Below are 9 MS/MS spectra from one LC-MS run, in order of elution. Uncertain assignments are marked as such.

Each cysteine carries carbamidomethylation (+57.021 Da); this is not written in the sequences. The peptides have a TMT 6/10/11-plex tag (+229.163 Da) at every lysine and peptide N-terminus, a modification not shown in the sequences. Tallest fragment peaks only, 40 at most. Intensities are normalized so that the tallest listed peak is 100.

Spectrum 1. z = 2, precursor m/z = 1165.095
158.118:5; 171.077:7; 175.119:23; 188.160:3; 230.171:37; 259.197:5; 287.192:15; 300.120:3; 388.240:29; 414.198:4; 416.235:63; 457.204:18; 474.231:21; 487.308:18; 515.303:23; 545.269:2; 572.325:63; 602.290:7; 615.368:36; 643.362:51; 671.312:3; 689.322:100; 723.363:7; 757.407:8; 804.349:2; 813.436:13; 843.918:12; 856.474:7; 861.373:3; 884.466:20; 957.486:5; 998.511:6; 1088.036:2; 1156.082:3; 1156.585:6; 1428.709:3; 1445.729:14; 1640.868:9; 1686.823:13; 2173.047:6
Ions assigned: 171.077 (int(P(ox)G)) | 175.119 (y1) | 230.171 (intact tag) | 259.197 (a1) | 287.192 (b1) | 300.120 (int(P(ox)GE)) | 388.240 (a2) | 416.235 (b2) | 457.204 (y4-NH3) | 474.231 (y4) | 487.308 (a3) | 515.303 (b3) | 545.269 (y5) | 572.325 (b4) | 602.290 (y6) | 615.368 (a5) | 643.362 (b5) | 671.312 (y7-H2O) | 689.322 (y7) | 723.363 (y13++) | 757.407 (int(P(ox)GGKGD)) | 804.349 (y8) | 813.436 (b7) | 843.918 (y16++) | 856.474 (a8) | 861.373 (y9) | 884.466 (b8) | 957.486 (y19++) | 1156.082 (precursor-H2O++) | 1156.585 (precursor-NH3++) | 1445.729 (y13) | 1640.868 (b14) | 1686.823 (y16)
Proposed sequence: GEVGAP(ox)GAP(ox)GGKGDSGAP(ox)GER
How sure: 75%
Alternative assignments: something unlisted 25%
Observed mass: 2328.175 Da

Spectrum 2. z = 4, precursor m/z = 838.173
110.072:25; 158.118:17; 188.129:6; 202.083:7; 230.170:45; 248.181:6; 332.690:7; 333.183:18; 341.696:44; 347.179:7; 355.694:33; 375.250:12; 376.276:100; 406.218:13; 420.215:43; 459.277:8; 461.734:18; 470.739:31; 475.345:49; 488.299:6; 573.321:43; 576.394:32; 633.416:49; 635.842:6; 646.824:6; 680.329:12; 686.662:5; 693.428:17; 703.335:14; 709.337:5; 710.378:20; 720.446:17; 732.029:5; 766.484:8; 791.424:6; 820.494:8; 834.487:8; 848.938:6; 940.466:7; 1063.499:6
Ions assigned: 110.072 (H immonium) | 202.083 (int(NS)) | 230.170 (intact tag) | 347.179 (b4-NH3++) | 355.694 (b4++) | 376.276 (y1) | 420.215 (b5++) | 459.277 (b2) | 461.734 (b6-H2O++) | 470.739 (b6++) | 475.345 (y2) | 573.321 (b3) | 576.394 (y3) | 633.416 (y4) | 710.378 (b4) | 720.446 (y5) | 834.487 (y6) | 940.466 (b6) | 1063.499 (b15-H2O++)
Proposed sequence: TQNHETPGKEN(deam)CNSSIEENSGTVK picked at isotope +1
How sure: 45%
Alternative assignments: TQNHETPGKENCN(deam)SSIEENSGTVK picked at isotope +1 40%; something unlisted 15%
From protein: Nestin (Nes, Q6P5H2); Observed mass: 3348.663 Da (M+1 peak)

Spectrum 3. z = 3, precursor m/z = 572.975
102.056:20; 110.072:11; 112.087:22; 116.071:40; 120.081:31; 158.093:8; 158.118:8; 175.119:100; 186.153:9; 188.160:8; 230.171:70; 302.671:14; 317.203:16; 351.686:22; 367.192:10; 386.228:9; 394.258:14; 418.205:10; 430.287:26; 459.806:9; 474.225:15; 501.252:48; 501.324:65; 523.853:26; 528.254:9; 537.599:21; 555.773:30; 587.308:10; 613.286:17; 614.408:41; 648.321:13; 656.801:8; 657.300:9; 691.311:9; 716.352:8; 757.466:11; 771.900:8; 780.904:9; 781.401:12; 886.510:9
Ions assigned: 102.056 (E immonium) | 112.087 (R-NH3 immonium) | 158.093 (y1-NH3) | 175.119 (y1) | 230.171 (intact tag) | 317.203 (b1) | 351.686 (y5++) | 418.205 (y3) | 430.287 (b2) | 501.324 (b3) | 528.254 (int(QRQD)) | 614.408 (b4) | 757.466 (b5) | 771.900 (b11++) | 886.510 (b6)
Proposed sequence: SLALE(me)EEQRQDR
How sure: 85%
Alternative assignments: something unlisted 15%
From protein: Protein-cysteine N-palmitoyltransferase HHAT-like protein (Hhatl, Q9D1G3); Observed mass: 1715.903 Da; Order not fixed by the main ion series: Q8-R9, Q10-D11

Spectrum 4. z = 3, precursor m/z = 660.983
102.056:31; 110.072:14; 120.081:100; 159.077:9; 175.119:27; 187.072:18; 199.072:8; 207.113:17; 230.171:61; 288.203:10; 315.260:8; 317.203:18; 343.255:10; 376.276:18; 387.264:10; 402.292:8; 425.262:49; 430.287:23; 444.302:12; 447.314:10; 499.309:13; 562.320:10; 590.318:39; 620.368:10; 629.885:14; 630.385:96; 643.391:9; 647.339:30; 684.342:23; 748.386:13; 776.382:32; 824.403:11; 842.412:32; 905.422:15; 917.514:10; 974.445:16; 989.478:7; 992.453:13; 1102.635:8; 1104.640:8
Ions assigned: 102.056 (E immonium) | 110.072 (H immonium) | 120.081 (F immonium) | 159.077 (int(GT)) | 175.119 (y1) | 187.072 (int(GE)) | 230.171 (intact tag) | 288.203 (y2) | 317.203 (b1) | 402.292 (a2) | 425.262 (y3) | 430.287 (b2) | 562.320 (a3) | 590.318 (b3) | 647.339 (b4) | 684.342 (y6) | 748.386 (a5) | 776.382 (b5) | 824.403 (y8-H2O) | 842.412 (y8) | 905.422 (b6) | 974.445 (b7-H2O) | 989.478 (y9) | 992.453 (b7)
Proposed sequence: SLCGEESFGTGSDHIR
How sure: 99%
Alternative assignments: none
Observed mass: 1979.927 Da; Peptide ends: one end was not made by the enzyme; Order not fixed by the main ion series: G9-T10, G11-D13

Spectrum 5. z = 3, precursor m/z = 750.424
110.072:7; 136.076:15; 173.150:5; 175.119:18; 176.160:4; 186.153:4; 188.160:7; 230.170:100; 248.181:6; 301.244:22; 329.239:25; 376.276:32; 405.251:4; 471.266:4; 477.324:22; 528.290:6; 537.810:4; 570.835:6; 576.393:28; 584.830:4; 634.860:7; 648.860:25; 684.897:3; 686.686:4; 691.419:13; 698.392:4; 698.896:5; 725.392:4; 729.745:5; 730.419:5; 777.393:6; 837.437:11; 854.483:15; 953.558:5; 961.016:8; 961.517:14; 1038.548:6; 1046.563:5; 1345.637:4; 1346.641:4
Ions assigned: 136.076 (Y immonium) | 230.170 (intact tag) | 301.244 (a1) | 329.239 (b1) | 376.276 (y1) | 471.266 (b6++) | 477.324 (y2) | 528.290 (b7++) | 576.393 (y3) | 584.830 (b8++) | 648.860 (b9++) | 691.419 (y4) | 698.392 (b10++) | 698.896 (b10++ isotope) | 837.437 (b12++) | 854.483 (y5) | 953.558 (y6) | 961.016 (y14++) | 961.517 (y14++ isotope) | 1038.548 (b7-NH3)
Proposed sequence: VPTREENLQVYN(deam)VTK
How sure: 99%
Alternative assignments: none
From protein: Triadin (Trdn, E9Q9K5); Observed mass: 2248.250 Da; Order not fixed by the main ion series: P2-E6

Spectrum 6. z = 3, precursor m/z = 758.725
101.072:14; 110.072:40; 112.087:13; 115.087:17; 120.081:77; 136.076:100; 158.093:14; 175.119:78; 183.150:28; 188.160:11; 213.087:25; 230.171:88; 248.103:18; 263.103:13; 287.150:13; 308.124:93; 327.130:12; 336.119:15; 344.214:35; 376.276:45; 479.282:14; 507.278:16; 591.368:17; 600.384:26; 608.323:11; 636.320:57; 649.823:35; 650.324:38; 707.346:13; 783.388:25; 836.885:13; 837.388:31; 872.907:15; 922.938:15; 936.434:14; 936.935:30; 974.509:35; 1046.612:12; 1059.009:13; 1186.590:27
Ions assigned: 101.072 (Q immonium) | 112.087 (R-NH3 immonium) | 120.081 (F immonium) | 136.076 (Y immonium) | 158.093 (y1-NH3) | 175.119 (y1) | 213.087 (int(PD)) | 230.171 (intact tag) | 327.130 (int(PDN)) | 344.214 (b1) | 479.282 (a2) | 507.278 (b2) | 600.384 (y5) | 608.323 (a3) | 636.320 (b3) | 649.823 (b8++) | 650.324 (b8++ isotope) | 783.388 (b4) | 836.885 (b11++) | 837.388 (b11++ isotope) | 936.434 (b13++) | 936.935 (b13++ isotope) | 974.509 (y8) | 1186.590 (y10)
Proposed sequence: NYEFFRPDNMEAQLIR picked at isotope +2
How sure: 90%
Alternative assignments: none
From protein: 6-phosphofructo-2-kinase/fructose-2,6-bisphosphatase 1 (Pfkfb1, P70266); Observed mass: 2273.153 Da (M+2 peak); Order not fixed by the main ion series: F5-R6, P7-D8, N9-E11, A12-Q13

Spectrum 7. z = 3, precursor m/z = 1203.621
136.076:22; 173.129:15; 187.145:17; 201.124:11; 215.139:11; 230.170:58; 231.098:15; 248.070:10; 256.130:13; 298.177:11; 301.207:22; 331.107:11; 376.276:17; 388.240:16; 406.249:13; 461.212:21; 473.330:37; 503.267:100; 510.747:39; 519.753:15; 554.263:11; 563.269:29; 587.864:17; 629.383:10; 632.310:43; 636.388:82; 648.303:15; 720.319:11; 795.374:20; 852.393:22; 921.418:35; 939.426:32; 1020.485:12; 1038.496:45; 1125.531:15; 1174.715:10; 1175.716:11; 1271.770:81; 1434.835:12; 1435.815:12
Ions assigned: 136.076 (Y immonium) | 173.129 (int(TV-CO)) | 187.145 (int(TL-CO)) | 201.124 (int(TV)) | 215.139 (int(TL)) | 230.170 (intact tag) | 231.098 (int(TE)) | 248.070 (int(SC)) | 301.207 (b1) | 376.276 (y1) | 388.240 (b2) | 473.330 (y2) | 503.267 (b3) | 587.864 (y8++) | 632.310 (b4) | 636.388 (y9++) | 795.374 (b5) | 852.393 (b6) | 921.418 (b7-H2O) | 939.426 (b7) | 1020.485 (b8-H2O) | 1038.496 (b8) | 1125.531 (b9) | 1174.715 (y8) | 1175.716 (y8 isotope) | 1271.770 (y9) | 1434.835 (y10)
Proposed sequence: ASN(deam)EYGSVSCTATLTVTEAYPPTFLSRPK picked at isotope +2
How sure: 90%
Alternative assignments: none
From protein: Titin (Ttn, A2ASS6); Observed mass: 3607.841 Da (M+2 peak); Order not fixed by the main ion series: C10-A19, P22-R27

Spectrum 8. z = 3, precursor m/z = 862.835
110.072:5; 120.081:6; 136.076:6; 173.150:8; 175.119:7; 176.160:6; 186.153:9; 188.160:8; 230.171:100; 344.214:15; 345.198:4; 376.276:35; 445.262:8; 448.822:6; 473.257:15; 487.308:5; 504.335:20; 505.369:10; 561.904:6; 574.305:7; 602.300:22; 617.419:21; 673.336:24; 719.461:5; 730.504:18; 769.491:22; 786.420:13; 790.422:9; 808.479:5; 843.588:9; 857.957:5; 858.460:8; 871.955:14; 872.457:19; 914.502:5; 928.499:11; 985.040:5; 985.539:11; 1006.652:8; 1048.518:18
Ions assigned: 120.081 (F immonium) | 136.076 (Y immonium) | 230.171 (intact tag) | 344.214 (b1) | 376.276 (y1) | 445.262 (a2) | 473.257 (b2) | 487.308 (y2-NH3) | 504.335 (y2) | 574.305 (a3) | 602.300 (b3) | 617.419 (y3) | 673.336 (b4) | 730.504 (y4) | 769.491 (y9++) | 786.420 (b5) | 790.422 (b10++) | 843.588 (y5) | 871.955 (b11++) | 872.457 (b11++ isotope) | 928.499 (b12++) | 985.040 (b13++) | 985.539 (b13++ isotope) | 1006.652 (y6) | 1048.518 (b7)
Proposed sequence: NEEAIFDSSKYIILQK picked at isotope +1
How sure: 99%
Alternative assignments: none
From protein: Titin (Ttn, A2ASS6); Observed mass: 2585.483 Da (M+1 peak); Order not fixed by the main ion series: F6-D7, S8-K10

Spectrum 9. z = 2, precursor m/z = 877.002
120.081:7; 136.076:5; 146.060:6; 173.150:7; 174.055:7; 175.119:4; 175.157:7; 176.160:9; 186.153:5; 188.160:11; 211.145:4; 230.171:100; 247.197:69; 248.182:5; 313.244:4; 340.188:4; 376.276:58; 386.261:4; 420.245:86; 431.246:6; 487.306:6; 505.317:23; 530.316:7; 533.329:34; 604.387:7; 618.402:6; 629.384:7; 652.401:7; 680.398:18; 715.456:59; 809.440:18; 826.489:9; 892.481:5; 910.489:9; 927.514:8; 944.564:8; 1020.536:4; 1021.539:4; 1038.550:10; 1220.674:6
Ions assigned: 120.081 (F immonium) | 211.145 (int(PL)) | 230.171 (intact tag) | 340.188 (int(PLE)) | 376.276 (y1) | 420.245 (b1) | 487.306 (y2-H2O) | 505.317 (y2) | 533.329 (b2) | 618.402 (y3) | 652.401 (a3) | 680.398 (b3) | 715.456 (y4) | 809.440 (b4) | 826.489 (y5-NH3) | 892.481 (b5-H2O) | 910.489 (b5) | 944.564 (y6) | 1020.536 (b6-H2O) | 1021.539 (b6-H2O isotope) | 1038.550 (b6) | 1220.674 (y8)
Proposed sequence: W(kyn)LFETQPLEK
How sure: 90%
Alternative assignments: none
From protein: Xin actin-binding repeat-containing protein 2 (Xirp2, Q4U4S6); Observed mass: 1751.989 Da; Order not fixed by the main ion series: none

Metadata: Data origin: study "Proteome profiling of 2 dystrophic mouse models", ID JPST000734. The biological source of the sample is Mus musculus. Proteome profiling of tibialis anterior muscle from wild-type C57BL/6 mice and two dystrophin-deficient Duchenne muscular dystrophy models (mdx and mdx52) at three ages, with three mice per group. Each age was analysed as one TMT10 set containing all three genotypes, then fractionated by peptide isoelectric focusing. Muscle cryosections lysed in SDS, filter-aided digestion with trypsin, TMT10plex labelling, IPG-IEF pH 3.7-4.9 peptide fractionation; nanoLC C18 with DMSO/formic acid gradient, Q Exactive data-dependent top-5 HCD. Conditions of this sample: strain: C57BL/6 background; material: tibialis anterior muscle; health: mixed: healthy and Duchenne muscular dystrophy models; time: 16 weeks of age; multiplexed genotypes: wild type, mdx, mdx52 (3 mice each); fraction: IEF fraction 57. Digestion of the proteins employed trypsin. These are HCD spectra acquired on Q Exactive.